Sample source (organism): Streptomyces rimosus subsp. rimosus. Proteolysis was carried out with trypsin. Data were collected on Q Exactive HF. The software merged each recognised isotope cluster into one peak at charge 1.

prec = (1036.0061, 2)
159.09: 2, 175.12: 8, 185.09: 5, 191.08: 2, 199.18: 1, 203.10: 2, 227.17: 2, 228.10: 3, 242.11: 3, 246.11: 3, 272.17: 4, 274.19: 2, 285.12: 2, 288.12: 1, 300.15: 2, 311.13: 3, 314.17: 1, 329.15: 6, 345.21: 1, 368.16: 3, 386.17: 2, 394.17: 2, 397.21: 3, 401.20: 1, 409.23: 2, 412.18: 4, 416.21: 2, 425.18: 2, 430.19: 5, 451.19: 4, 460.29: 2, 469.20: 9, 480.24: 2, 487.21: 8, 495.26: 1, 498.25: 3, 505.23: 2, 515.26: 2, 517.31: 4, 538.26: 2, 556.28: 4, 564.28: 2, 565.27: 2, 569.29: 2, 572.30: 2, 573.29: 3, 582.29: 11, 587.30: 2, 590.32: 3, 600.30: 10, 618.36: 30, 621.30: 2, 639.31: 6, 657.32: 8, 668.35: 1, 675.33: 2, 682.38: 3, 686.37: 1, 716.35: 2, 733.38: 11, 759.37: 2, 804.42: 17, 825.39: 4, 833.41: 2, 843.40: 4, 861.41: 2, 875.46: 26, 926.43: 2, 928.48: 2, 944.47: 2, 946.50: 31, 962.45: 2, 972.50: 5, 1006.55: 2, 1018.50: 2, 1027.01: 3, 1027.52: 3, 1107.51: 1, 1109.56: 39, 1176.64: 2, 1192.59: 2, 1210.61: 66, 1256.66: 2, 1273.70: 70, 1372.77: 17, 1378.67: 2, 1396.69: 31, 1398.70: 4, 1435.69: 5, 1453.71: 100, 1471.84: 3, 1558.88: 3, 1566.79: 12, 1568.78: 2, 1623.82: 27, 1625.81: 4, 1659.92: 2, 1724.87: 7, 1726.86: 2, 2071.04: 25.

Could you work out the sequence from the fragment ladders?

For precursor m/z 1036.0061 and charge 2+: neutral mass 2069.998 Da.

Stepping through the y ions from the C-terminus, beginning from water plus a proton (19.018):
y1 175.12: +156.10 = R
y2 274.19: +99.07 = V
y4 460.29: +186.10 = possibly S + V (order not shown)
y5 517.31: +57.02 = G
y6 618.36: +101.05 = T
y7 733.38: +115.02 = D
y8 804.42: +71.04 = A
y9 875.46: +71.04 = A
y10 946.50: +71.04 = A
y11 1109.56: +163.06 = Y
y12 1210.61: +101.05 = T
y13 1396.69: +186.08 = W
y14 1453.71: +57.02 = G
y15 1566.79: +113.08 = L/I
y16 1623.82: +57.03 = G
y17 1724.87: +101.05 = T
Beyond the last y ion, up to the whole peptide (MH+): 346.13 = a stretch of undetermined residues

With a proton (1.007) as the starting point, the b ladder from the N-terminus reads:
b ion 246.11: +245.10 = possibly M + N (order not shown)
b ion 505.23: +259.12 = possibly K + M (order not shown)
b ion 675.33: +170.10 = possibly A + V, or G + L/I (order not shown)
b ion 861.41: +186.08 = W
b ion 962.45: +101.04 = T

Given the precursor mass, the b ion at 246.11 and the y ion at 1724.87 break bonds that are 101.03 apart: T

What the steps support is [245.10 Da]TTGLGWTYAAADTG[186.10 Da]VR; they leave the rest open. Mass does not tell L from I, so L stands for either.

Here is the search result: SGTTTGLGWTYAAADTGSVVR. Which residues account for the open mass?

245.10 = SGT (calculated 245.101)
186.10 = SV (calculated 186.100)
Its calculated mass is 2070.002 Da, and the precursor gives 2069.998.

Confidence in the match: 99%
Marked peaks:
imm(W): 159.09
y1: 175.12
internal TT-H2O: 185.09
internal TT: 203.10
b3-H2O: 228.10
b3: 246.11
y2: 274.19
internal ADT: 288.12
b4-H2O: 329.15
b5-H2O: 430.19
y4: 460.29
b6-H2O: 487.21
b6: 505.23
y5: 517.31
b7-H2O: 600.30
y6: 618.36
b8-H2O: 657.32
b8: 675.33
y7-NH3: 716.35
y7: 733.38
y8: 804.42
b9-H2O: 843.40
b9: 861.41
y9: 875.46
y10-H2O: 928.48
y10: 946.50
b10: 962.45
prec-H2O 2+: 1027.01
b11-H2O: 1107.51
y11: 1109.56
y12-H2O: 1192.59
y12: 1210.61
y13-H2O: 1378.67
y13: 1396.69
y14-H2O: 1435.69
y14: 1453.71
y15: 1566.79
y16: 1623.82
y17: 1724.87